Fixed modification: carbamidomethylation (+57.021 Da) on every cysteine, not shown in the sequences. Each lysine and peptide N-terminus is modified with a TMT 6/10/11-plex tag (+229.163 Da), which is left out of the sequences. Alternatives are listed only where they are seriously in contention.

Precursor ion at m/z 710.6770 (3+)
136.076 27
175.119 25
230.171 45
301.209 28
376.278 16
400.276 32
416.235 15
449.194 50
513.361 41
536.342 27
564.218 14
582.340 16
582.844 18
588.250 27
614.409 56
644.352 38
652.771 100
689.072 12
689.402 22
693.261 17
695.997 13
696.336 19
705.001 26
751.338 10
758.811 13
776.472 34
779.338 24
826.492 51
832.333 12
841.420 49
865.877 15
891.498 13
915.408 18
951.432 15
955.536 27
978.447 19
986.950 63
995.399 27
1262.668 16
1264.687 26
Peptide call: AVLTPDEYYREDCNR [near certain, 99%]
Molecular formula: C88[13C]4H141N24[15N]O31S
Cleavages seen: 10 of 14
From protein: Calcium-transporting ATPase (CHLRE_02g145100v5, A0A2K3E3U6)
Location: 844-858
Specificity: one end was not made by the enzyme
Residues whose order the peaks leave open: P5-D6, Y8-R10, C13-N14
Fragment annotation:
136.076 27 imm Y
175.119 25 y1
230.171 45 tag ion
301.209 28 b1
376.278 16 none
400.276 32 b2
416.235 15 none
449.194 50 y3
513.361 41 b3
536.342 27 none
564.218 14 y4
582.340 16 none
582.844 18 none
588.250 27 y8^2
614.409 56 b4
644.352 38 none
652.771 100 y9^2
689.072 12 none
689.402 22 none
693.261 17 y5
695.997 13 none
696.336 19 none
705.001 26 parent-NH3^3
751.338 10 none
758.811 13 y11^2
776.472 34 none
779.338 24 none
826.492 51 b6
832.333 12 y6-NH3
841.420 49 b12^2
865.877 15 y13^2
891.498 13 none
915.408 18 y14^2
951.432 15 none
955.536 27 b7
978.447 19 b14^2
986.950 63 none
995.399 27 y7-NH3
1262.668 16 none
1264.687 26 none

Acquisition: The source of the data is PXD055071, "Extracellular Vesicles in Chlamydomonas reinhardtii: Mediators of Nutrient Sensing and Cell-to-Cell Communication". The material is from Chlamydomonas reinhardtii. The digesting enzyme was trypsin. Spectra from Orbitrap Fusion, fragmentation method HCD.